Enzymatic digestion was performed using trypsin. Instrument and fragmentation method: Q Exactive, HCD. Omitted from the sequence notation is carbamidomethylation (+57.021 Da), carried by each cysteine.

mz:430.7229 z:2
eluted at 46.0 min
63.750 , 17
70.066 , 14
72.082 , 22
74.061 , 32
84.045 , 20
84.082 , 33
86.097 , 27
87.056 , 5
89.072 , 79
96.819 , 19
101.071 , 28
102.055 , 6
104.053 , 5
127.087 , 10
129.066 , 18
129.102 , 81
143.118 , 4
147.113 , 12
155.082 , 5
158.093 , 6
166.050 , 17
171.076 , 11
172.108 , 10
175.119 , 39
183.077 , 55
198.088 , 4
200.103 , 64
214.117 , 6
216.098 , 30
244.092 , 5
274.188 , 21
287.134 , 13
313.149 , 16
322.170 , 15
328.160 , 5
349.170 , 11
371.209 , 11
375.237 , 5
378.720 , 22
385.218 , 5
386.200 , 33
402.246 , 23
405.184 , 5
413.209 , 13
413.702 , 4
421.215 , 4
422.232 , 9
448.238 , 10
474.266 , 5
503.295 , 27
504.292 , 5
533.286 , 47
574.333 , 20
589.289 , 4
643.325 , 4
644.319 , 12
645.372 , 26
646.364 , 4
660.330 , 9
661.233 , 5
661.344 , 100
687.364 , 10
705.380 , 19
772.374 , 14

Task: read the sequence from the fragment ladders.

Precursor neutral mass is 859.431 Da (m/z 430.7229, charge state 2+).

With water plus a proton (19.018) as the starting point, the y ladder from the C-terminus reads:
y1 175.119: +156.101 = R
y2 274.188: +99.069 = V
y3 402.246: +128.058 = Q
y4 533.286: +131.040 = M
y5 661.344: +128.058 = Q
Between the last y ion and the whole peptide (MH+): 199.09 = possibly A + Q (order not shown)

b series, N-terminal end first, starting from the mass of a proton (1.007):
b2 200.103: +199.096 = possibly A + Q (order not shown)
b3 328.160: +128.057 = Q

Putting the steps together: [199.096]QMQVR. This is not a full sequence.

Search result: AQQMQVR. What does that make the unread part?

199.096: AQ, 199.096 by calculation
Its calculated mass is 859.433 Da, and the precursor gives 859.431.

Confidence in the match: 99%
Peak identities: 72.082 [immonium V]; 84.045 [immonium Q-NH3]; 101.071 [immonium Q]; 104.053 [immonium M]; 158.093 [y1-NH3]; 172.108 [a2]; 175.119 [y1]; 183.077 [b2-NH3]; 200.103 [b2]; 274.188 [y2]; 328.160 [b3]; 385.218 [y3-NH3]; 402.246 [y3]; 533.286 [y4]; 644.319 [y5-NH3]; 661.344 [y5]; 772.374 [y6-NH3]